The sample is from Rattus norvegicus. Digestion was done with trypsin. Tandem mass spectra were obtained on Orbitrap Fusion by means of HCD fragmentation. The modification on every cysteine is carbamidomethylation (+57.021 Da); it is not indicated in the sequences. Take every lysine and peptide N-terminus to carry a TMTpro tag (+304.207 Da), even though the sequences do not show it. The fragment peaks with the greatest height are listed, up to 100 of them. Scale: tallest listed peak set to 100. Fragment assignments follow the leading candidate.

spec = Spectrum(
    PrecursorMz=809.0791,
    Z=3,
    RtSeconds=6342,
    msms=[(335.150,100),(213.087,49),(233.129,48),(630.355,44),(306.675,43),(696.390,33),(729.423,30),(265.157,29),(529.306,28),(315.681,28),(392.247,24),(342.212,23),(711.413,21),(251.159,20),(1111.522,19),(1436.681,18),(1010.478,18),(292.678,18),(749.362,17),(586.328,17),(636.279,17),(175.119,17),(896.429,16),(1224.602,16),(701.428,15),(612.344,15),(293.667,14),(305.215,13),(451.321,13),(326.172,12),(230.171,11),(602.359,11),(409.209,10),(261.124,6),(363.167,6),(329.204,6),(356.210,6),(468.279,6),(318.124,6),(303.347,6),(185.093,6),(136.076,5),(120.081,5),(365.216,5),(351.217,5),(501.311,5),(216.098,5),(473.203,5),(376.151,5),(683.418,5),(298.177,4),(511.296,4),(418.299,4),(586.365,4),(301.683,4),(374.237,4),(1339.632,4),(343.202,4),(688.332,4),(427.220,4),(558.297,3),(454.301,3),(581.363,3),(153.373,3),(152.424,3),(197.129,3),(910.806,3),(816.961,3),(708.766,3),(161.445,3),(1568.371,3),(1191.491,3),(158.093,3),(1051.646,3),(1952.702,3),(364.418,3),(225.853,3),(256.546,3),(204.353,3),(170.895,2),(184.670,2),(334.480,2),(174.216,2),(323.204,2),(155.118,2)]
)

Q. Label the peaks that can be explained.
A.
* 175.12 = y1+ +R
* 335.15 = y2+ +C
* 636.28 = y5+ +SVD
* 749.36 = y6+ +L
* 896.43 = y7+ +F
* 1010.48 = y8+ +N
* 1111.52 = y9+ +T
* 1224.60 = y10+ +I
* 1339.63 = y11+ +D
* 1436.68 = y12+ +P
* 392.25 = b1+ +S
* 529.31 = b2+ +H
* 265.16 = b2++
* 630.36 = b3+ +T
* 315.68 = b3++
* 729.42 = b4+ +V
* 365.22 = b4++
* 158.09 = y1-NH3+
* 318.12 = y2-NH3+
* 511.30 = b2-H2O+
* 612.34 = b3-H2O+
* 306.68 = b3-H2O++
* 711.41 = b4-H2O+
* 356.21 = b4-H2O++
* 501.31 = a2+
* 602.36 = a3+
* 701.43 = a4+
* 185.09 = int PD-CO
* 197.13 = int VP
* 213.09 = int PD
* 216.10 = int TN
* 233.13 = int PY-CO
* 261.12 = int PY
* 298.18 = int TVP
* 326.17 = int PDI
* 363.17 = int TNF
* 376.15 = int YPD
* 427.22 = int PDIT
* 473.20 = int PYPD
* 688.33 = int PDITNF
* 120.08 = Imm-F
* 136.08 = Imm-Y
* 305.22 = whole tag

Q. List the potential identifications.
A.
- SHTVPYPDITNFLSVDCR 0.99